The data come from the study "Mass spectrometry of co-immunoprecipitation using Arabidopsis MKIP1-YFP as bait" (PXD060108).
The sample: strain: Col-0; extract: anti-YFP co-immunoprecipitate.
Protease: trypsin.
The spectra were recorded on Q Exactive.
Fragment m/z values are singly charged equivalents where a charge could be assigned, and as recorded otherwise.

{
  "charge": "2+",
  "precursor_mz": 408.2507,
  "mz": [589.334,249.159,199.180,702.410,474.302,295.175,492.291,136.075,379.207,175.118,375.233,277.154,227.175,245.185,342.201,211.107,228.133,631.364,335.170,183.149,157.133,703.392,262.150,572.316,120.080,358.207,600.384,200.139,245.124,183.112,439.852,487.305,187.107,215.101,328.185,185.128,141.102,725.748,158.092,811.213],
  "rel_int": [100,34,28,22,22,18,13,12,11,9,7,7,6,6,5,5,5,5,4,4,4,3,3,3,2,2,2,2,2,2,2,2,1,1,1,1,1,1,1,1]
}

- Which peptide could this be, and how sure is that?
    LLDVLSR	probable

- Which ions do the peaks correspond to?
  y(1)-NH3	158.092
y(1)	175.118
int DV-CO	187.107
a(2)	199.180
int DV	215.101
b(2)	227.175
y(2)-NH3	245.124
y(2)	262.150
int LDV	328.185
b(3)	342.201
y(3)-NH3	358.207
y(3)	375.233
y(4)	474.302
y(5)	589.334
y(6)	702.410